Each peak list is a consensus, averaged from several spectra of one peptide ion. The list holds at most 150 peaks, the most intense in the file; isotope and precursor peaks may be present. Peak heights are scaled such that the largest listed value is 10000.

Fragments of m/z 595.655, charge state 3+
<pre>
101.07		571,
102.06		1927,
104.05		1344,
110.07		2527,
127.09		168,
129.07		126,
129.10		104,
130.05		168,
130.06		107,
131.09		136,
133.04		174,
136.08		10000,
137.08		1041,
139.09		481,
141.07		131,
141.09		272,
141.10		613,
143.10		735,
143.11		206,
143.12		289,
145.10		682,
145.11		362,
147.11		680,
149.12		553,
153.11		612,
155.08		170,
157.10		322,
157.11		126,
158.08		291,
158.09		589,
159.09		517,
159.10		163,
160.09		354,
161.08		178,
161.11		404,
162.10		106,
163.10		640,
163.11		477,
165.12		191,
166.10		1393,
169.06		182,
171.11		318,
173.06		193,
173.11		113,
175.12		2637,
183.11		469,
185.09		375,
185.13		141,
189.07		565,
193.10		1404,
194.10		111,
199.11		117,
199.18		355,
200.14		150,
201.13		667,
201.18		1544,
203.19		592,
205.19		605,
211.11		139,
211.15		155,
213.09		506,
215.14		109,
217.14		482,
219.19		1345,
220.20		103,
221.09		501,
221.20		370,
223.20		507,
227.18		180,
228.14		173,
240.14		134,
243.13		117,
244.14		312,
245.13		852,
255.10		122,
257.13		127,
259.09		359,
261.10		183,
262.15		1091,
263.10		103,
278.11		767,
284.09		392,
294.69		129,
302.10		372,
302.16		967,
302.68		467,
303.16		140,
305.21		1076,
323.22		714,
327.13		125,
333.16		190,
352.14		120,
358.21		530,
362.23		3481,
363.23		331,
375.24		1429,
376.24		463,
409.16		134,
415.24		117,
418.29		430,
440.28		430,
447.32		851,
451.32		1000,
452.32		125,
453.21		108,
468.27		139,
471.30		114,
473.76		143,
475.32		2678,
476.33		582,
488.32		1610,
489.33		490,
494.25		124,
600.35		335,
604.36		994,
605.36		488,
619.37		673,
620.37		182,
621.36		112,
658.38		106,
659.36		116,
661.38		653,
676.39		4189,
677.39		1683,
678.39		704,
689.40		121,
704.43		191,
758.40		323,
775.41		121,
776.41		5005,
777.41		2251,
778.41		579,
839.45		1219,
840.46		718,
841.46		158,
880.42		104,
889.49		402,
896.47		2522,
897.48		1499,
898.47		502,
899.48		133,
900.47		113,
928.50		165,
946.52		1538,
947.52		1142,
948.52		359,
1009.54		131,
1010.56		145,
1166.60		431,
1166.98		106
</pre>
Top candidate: [+304.2054]-GLEGDLGYGMLLSR
Assignment confidence: confident, 99%
Modified residues: an iTRAQ 8-plex tag on the N-terminus | Elemental formula: C71[13C]7H129N20[15N]O24S | Backbone bonds with an ion: 13 of 13 | Protein: Cytochrome bd-II ubiquinol oxidase subunit 1 (appC, P26459) | Location: 346-359 | Taxon: Escherichia coli
Identified fragments: imm E 102.06, imm M 104.05, imm Y 136.08, imm Y isotope 137.08, internal LG-CO 143.12, y1-H2O 157.11, y1-NH3 158.09, internal GM-CO 161.08, internal LG 171.11, internal GD 173.06, y1 175.12, internal LS-H2O 183.11, internal GM 189.07, internal GY-CO 193.10, internal GY-CO isotope 194.10, internal LL-CO 199.18, internal LS 201.13, internal LE-CO 215.14, internal GY 221.09, internal LL 227.18, internal LE 243.13, y2-H2O 244.14, y2-NH3 245.13, y2 262.15, internal GYG 278.11, internal EGD-H2O 284.09, internal EGD 302.10, internal GML 302.16, internal GML isotope 303.16, tag ion 305.21, internal YGM 352.14, y3-NH3 358.21, b1 362.23, b1 isotope 363.23, y3 375.24, y3 isotope 376.24, internal GYGM 409.16, internal GMLL 415.24, a2 447.32, y4-NH3 471.30, b2 475.32, b2 isotope 476.33, y4 488.32, y4 isotope 489.33, b3 604.36, b3 isotope 605.36, y5 619.37, y5 isotope 620.37, y5 2nd isotope 621.36, y6-H2O 658.38, y6-NH3 659.36, b4 661.38, y6 676.39, y6 isotope 677.39, y6 2nd isotope 678.39, b5-H2O 758.40, b5 776.41, b5 isotope 777.41, b5 2nd isotope 778.41, y7 839.45, y7 isotope 840.46, y7 2nd isotope 841.46, b6 889.49, y8 896.47, y8 isotope 897.48, y8 2nd isotope 898.47, y8 3rd isotope 899.48, b7-H2O 928.50, b7 946.52, b7 isotope 947.52, b7 2nd isotope 948.52, y9 1009.54, y9 isotope 1010.56, b9 1166.60

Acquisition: Species sampled: Escherichia coli. Fragmented using HCD.